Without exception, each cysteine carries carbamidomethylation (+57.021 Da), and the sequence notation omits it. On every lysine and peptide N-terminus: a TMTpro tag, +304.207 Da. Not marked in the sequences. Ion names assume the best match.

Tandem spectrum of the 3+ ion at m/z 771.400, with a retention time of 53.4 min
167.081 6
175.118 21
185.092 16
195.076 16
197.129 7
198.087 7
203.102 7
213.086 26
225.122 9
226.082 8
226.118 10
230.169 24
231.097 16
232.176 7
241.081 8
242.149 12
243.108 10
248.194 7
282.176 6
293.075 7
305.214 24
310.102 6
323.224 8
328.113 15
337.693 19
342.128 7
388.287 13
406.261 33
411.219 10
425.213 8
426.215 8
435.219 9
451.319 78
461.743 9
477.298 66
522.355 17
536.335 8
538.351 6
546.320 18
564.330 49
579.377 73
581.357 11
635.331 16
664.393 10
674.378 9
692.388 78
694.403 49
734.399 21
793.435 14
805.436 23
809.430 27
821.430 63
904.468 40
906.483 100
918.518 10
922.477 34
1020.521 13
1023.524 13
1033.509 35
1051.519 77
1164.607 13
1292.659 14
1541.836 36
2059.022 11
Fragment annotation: 185.092 (PD-CO internal) | 203.102 (ET-CO internal) | 213.086 (PD internal) | 231.097 (ET internal) | 242.149 (LQ internal) | 243.108 (QN internal) | 305.214 (tag ion) | 328.113 (PDD internal) | 406.261 (b1+) | 451.319 (y1+) | 477.298 (b2+) | 522.355 (y2+) | 536.335 (a3+) | 546.320 (b3-H2O+) | 564.330 (b3+) | 579.377 (y3+) | 664.393 (a4+) | 674.378 (b4-H2O+) | 692.388 (b4+) | 694.403 (y4+) | 793.435 (a5+) | 809.430 (y5+) | 821.430 (b5+) | 904.468 (b6-H2O+) | 906.483 (y6+) | 922.477 (b6+) | 1020.521 (y7+) | 1023.524 (a7+) | 1033.509 (b7-H2O+) | 1051.519 (b7+) | 1164.607 (b8+) | 1292.659 (b9+)
Candidate: TASQETELQNPDDGAK (confidence 99%)
Modified residues: only the fixed ones; Share of listed intensity explained: 74%; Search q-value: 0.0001; From protein: Proliferation marker protein Ki-67 (Mki67, E9PVX6); Taxon: Mus musculus; Precursor neutral mass: 2311.178 Da; Order not fixed by the main ion series: none

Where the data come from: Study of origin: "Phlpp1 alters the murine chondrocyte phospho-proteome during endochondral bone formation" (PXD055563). Origin (species): Mus musculus. Conditions of this sample: material: chondrocytes; extract: total protein (unenriched); fraction: 12. Digestion enzyme: trypsin. The measurements were made on Orbitrap Fusion Lumos.